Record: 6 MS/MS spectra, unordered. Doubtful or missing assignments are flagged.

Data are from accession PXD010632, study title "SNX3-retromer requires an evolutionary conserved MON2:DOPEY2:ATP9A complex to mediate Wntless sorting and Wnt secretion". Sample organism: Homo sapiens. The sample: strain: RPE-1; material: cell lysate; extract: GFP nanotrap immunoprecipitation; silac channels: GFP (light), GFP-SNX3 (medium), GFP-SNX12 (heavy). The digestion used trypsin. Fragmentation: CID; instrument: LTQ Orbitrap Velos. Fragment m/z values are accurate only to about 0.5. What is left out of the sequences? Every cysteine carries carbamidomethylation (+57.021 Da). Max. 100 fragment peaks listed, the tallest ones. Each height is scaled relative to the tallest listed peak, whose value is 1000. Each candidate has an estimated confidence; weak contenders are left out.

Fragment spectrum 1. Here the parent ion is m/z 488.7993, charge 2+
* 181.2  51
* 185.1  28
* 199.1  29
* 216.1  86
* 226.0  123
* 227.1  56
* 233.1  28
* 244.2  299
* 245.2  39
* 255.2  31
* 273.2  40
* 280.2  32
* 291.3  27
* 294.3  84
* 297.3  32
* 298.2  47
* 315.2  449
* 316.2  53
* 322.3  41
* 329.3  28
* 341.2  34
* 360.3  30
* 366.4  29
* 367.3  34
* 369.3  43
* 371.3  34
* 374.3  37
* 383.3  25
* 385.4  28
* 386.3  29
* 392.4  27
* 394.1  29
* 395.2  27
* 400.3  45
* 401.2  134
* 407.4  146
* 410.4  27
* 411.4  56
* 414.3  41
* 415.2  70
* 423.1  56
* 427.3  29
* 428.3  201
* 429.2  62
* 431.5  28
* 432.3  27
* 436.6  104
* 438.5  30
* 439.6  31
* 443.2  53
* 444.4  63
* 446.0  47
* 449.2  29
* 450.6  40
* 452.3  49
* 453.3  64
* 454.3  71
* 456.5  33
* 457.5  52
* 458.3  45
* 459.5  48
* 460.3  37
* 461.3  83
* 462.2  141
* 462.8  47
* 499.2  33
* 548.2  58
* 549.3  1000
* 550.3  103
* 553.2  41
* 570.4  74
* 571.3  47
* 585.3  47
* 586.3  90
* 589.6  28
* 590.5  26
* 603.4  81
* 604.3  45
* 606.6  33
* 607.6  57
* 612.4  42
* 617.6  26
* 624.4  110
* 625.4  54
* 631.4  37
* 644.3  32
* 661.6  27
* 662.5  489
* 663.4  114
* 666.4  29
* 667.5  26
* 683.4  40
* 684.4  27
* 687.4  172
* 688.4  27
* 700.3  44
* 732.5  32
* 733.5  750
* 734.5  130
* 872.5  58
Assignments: y5 549.3, y7 733.5, y6 662.5, b3 315.2, b2 244.2, b4 428.3, y3 407.4, y7 iso1 734.5, b2-H2O 226.0, y6 iso1 663.4, y5 iso1 550.3, a2 216.1, y2 294.3, y4-NH3 461.3, b6 570.4, b4 iso1 429.2, y1 181.2, b3-NH3 298.2, b7 683.4, b7-NH3 666.4
Likeliest peptide: NEALAALLR(+6.02) - firm, 99%
Modified residues: a heavy SILAC label on R9
Molecular formula: C36[13C]6H75N13O13
Calculated monoisotopic mass: 975.5809 Da
Error: +3.3 ppm
Matched intensity: 54%
Protein: Plastin-3 (PLS3, P13797)
Observed mass: 975.584 Da
Residues whose order the peaks leave open: N1-E2

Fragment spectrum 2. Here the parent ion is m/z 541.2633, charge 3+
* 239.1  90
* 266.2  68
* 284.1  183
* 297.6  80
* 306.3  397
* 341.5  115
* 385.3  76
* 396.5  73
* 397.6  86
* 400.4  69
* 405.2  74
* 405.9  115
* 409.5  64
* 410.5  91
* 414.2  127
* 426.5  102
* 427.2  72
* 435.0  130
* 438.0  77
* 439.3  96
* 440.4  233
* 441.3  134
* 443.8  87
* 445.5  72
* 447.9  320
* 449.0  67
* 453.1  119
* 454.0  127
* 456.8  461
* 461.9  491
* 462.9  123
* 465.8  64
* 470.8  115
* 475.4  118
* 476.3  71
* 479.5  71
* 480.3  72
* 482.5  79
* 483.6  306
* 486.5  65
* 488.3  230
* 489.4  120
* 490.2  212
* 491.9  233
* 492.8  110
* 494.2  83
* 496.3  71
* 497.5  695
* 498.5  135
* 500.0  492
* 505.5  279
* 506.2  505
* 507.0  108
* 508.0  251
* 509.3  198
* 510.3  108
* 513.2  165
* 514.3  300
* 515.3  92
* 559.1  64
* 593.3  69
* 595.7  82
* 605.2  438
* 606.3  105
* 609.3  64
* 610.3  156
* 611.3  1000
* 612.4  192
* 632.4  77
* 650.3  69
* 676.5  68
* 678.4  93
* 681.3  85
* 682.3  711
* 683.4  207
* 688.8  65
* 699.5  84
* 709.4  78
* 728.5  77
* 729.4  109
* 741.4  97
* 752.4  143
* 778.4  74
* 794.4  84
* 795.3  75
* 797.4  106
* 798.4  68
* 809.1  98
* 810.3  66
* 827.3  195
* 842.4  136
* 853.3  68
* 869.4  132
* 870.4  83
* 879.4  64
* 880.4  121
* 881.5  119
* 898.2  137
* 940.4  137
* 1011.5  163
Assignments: y6 611.3, y7 682.3, b9++ or y10++ 506.2, b8-H2O++ 461.9, y6++ 306.3, y5 514.3, y7 iso1 683.4, b7 827.3, y6 iso1 612.4, b9 1011.5, b8 940.4, b7++ 414.2, b8++ 470.8, y5 iso1 515.3, b7-H2O++ 405.2, y8-NH3 778.4, y5-H2O 496.3, y6-H2O 593.3
Likeliest peptide: SNIHCNTIAPNAGSR(+10.01) - firm, 99%
Modified residues: a heavy SILAC label on R15
Molecular formula: C58[13C]6H106N20[15N]4O23S
Calculated monoisotopic mass: 1620.7666 Da
Error: +0.9 ppm
Matched intensity: 31%
Protein: Peroxisomal multifunctional enzyme type 2 (HSD17B4, P51659)
Observed mass: 1620.768 Da
Residues whose order the peaks leave open: S1-T7, N11-R15

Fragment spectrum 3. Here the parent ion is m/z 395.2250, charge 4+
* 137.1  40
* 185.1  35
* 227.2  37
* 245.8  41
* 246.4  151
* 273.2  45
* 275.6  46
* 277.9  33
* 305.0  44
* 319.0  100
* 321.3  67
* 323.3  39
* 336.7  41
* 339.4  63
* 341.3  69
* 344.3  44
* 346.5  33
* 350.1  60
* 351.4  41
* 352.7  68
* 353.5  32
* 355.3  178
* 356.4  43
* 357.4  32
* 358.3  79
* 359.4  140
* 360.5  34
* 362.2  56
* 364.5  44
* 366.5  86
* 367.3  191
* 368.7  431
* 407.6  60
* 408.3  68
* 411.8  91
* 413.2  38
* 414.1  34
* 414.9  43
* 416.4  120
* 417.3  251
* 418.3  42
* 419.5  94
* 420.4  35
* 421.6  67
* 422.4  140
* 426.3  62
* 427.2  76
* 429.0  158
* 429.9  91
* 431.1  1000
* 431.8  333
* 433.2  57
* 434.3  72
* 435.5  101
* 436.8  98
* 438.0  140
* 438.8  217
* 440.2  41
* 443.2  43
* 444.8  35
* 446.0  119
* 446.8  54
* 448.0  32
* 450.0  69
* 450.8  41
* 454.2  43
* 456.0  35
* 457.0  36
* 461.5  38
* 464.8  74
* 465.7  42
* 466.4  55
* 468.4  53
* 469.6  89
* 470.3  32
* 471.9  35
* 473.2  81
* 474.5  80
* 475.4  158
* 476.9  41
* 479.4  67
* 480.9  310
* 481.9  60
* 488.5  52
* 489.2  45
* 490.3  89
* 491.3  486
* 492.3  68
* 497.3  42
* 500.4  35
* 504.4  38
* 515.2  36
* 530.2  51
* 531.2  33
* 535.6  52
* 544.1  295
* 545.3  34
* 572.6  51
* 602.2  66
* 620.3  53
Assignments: b3 or y8++ 431.1, y4 491.3, b10++ 544.1, y4++ 246.4, y4-H2O 473.2, y4 iso1 492.3
Likeliest peptide: FWPATLSILGESKK with an M+1 precursor - tentative, 40%
Observed mass: 1576.871 Da (M+1 peak)

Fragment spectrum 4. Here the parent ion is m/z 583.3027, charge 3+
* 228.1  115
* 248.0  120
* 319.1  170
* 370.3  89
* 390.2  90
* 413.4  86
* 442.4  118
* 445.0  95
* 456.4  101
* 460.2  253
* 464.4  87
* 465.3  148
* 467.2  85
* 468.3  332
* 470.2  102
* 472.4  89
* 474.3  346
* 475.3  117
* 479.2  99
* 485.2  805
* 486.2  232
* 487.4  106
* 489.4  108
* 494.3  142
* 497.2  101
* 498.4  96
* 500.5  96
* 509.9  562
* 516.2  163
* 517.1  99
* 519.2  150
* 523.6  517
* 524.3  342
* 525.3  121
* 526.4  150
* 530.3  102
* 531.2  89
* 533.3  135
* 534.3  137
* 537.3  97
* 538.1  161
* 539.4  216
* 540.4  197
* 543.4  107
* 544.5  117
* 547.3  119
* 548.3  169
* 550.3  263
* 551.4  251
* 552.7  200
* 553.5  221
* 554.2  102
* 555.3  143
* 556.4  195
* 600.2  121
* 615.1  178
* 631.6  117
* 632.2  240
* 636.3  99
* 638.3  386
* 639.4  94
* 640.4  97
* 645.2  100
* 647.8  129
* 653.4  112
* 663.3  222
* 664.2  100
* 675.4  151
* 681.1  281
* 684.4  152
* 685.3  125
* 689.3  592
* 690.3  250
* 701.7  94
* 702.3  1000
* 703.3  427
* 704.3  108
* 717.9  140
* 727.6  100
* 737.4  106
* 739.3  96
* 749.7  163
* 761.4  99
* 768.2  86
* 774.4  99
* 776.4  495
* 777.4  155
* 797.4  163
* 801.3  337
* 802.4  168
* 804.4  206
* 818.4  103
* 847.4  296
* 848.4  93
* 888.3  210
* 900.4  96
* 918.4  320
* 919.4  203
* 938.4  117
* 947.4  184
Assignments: y7 702.3, b9++ 523.6, y7 iso1 703.3, b8++ 474.3, y8 801.3, y5 468.3, b4 550.3, b8 947.4, y8 iso1 802.4, b15++ 797.4, b7 761.4
Likeliest peptide: LK(+8.01)HYGPGWVSM(+15.99)ANAGK(+8.01) - firm, 99%
Modified residues: a heavy SILAC label on K2, oxidation on M11 and a heavy SILAC label on K16
Molecular formula: C66[13C]12H118N18[15N]4O21S
Calculated monoisotopic mass: 1746.8847 Da
Error: +0.9 ppm
Matched intensity: 21%
Protein: Peptidyl-prolyl cis-trans isomerase B (PPIB, P23284)
Observed mass: 1746.886 Da
Residues whose order the peaks leave open: L1-Y4, G5-G7, S10-M11, A12-G15

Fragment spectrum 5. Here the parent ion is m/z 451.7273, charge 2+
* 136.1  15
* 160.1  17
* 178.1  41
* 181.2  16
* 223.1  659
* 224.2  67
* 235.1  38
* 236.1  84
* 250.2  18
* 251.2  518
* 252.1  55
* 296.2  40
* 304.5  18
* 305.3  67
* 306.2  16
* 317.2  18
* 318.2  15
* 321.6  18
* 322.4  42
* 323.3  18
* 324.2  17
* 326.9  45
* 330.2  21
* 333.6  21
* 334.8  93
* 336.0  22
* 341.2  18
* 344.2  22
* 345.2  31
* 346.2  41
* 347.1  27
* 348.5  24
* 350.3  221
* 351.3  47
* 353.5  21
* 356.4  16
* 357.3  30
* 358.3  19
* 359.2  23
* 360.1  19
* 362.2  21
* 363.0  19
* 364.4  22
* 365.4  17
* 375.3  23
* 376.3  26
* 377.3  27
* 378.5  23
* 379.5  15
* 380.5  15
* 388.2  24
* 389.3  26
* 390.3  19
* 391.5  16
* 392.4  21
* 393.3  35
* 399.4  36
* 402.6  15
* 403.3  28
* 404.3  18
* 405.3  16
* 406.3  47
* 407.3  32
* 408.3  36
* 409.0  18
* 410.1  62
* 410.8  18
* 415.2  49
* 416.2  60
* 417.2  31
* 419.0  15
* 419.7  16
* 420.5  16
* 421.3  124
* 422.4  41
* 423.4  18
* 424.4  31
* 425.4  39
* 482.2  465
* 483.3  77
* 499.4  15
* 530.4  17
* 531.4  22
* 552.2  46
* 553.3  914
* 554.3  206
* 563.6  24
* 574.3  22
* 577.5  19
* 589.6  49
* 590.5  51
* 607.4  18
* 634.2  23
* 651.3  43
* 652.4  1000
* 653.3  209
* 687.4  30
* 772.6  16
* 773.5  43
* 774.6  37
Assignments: y5 652.4, y4 553.3, a2 223.1, b2 251.2, y3 482.2, b3 350.3, y5 iso1 653.3, y4 iso1 554.3, b4 421.3, y3 iso1 483.3, b3 iso1 351.3, b4 iso1 422.4, y2 296.2, b4-H2O 403.3
Likeliest peptide: SYVAWDR(+6.02) - firm, 99%
Modified residues: a heavy SILAC label on R7
Molecular formula: C35[13C]6H57N11O12
Calculated monoisotopic mass: 901.4389 Da
Error: +1.2 ppm
Matched intensity: 65%
Protein: DNA-dependent protein kinase catalytic subunit (PRKDC, P78527)
Observed mass: 901.440 Da
Residues whose order the peaks leave open: S1-Y2, D6-R7

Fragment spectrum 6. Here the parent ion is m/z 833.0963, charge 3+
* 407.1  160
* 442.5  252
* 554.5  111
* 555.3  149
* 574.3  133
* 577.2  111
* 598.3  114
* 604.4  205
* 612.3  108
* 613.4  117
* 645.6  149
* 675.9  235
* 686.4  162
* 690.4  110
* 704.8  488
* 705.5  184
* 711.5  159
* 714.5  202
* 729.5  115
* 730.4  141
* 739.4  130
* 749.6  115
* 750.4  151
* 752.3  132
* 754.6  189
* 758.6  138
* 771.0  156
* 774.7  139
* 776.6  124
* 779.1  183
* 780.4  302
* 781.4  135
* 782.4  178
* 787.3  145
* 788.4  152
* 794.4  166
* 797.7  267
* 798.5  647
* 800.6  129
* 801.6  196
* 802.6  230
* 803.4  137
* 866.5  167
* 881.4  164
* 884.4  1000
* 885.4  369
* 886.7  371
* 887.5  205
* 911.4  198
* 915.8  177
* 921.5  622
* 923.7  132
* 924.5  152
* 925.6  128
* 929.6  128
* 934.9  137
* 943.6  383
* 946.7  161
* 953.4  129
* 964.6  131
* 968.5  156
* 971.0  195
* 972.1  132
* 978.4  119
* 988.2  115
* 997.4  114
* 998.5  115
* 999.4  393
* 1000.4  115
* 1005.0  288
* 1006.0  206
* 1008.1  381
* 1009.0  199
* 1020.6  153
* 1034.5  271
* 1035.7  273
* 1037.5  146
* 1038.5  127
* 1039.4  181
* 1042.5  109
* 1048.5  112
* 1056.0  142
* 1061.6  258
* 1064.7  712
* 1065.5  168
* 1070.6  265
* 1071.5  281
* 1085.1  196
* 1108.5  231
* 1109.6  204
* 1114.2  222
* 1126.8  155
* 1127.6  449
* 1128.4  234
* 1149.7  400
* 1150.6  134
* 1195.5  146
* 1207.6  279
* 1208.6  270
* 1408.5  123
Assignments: y9 884.4, y21++ 1064.7, b16-H2O++ 798.5, y12 1127.6, y10 999.4, y20++ 1008.1, y9 iso1 885.4, b12 1207.6, y11 1070.6, y12 iso1 1128.4, b12++ 604.4, b14++ 714.5, b10-NH3 1020.6, b9 924.5, b10 1037.5, y8 or y16++ 787.3, y7 730.4, y10 iso1 1000.4
Likeliest peptide: AGQILQAELLAVYGADPGTQDSSGK(+8.01) - firm, 99%
Modified residues: a heavy SILAC label on K25
Molecular formula: C101[13C]6H173N27[15N]2O39
Calculated monoisotopic mass: 2496.2587 Da
Error: +3.3 ppm
Matched intensity: 28%
Protein: ARF GTPase-activating protein GIT2 (GIT2, Q14161)
Observed mass: 2496.267 Da
Residues whose order the peaks leave open: A1-I4, Q6-L9, A11-V12, P17-G18, T19-K25